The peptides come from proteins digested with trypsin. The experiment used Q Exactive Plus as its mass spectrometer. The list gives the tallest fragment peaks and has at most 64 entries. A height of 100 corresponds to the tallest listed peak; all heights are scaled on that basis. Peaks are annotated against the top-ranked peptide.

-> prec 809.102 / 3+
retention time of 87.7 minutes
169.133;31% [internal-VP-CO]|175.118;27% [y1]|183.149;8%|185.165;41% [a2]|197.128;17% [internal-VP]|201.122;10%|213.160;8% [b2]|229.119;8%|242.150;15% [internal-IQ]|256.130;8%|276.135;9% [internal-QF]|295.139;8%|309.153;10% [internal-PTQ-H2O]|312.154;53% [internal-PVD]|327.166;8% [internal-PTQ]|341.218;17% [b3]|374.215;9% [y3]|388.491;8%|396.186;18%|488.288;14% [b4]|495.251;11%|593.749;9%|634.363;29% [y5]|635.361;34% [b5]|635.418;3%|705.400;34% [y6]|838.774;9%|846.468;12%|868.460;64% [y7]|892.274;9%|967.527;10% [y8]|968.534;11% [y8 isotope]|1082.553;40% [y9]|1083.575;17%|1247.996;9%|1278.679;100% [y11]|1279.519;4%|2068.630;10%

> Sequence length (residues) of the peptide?
21 amino acid residues.

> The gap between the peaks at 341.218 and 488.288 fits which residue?
Between the peaks lies a gap of 147.070, matching phenylalanine (F), for which the residue mass is 147.068.

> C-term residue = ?
Arginine (R).

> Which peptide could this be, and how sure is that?
#1 VIQFFPTQSVPVDVYAFIQAR | near certain, 99%